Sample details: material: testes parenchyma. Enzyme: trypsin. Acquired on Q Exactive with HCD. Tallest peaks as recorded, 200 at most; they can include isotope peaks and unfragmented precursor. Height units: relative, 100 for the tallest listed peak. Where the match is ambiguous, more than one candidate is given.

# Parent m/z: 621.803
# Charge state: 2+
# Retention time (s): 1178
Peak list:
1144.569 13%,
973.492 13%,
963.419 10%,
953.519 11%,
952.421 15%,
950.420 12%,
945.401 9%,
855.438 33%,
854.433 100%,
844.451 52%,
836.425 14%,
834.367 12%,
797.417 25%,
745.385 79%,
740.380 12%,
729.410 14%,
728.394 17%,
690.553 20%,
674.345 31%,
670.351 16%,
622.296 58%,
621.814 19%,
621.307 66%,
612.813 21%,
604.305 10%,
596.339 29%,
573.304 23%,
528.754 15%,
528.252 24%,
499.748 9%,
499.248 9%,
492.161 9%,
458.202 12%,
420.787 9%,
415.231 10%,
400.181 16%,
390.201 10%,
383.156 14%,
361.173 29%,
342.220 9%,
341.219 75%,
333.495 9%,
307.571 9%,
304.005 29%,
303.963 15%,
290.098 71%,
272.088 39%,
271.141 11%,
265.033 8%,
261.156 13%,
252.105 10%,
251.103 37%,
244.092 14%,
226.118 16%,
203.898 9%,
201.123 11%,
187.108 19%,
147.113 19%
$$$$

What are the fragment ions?
147.113  y(1) +K
341.219  y(3) +PP
596.339  y(6) +PGT
740.380  y(8) +GS
797.417  y(9) +G
854.433  y(10) +G
953.519  y(11) +V
290.098  b(3) +SSD
390.201  y(9)-H2O²⁺
836.425  y(10)-H2O
272.088  b(3)-H2O
342.220  y(3) isotope
855.438  y(10) isotope

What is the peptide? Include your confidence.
{"SSDVGGGSPGTPPK": "very high, 99%"}
Another precursor seems to contribute: VGNEVATGTGPNK [z=2] - y(2) 261.156, b(3) 271.141, b(4) 400.181, y(4) 415.231, b(5) 499.248, y(7) 674.345, y(8) 745.385, y(9) 844.451, y(10) 973.492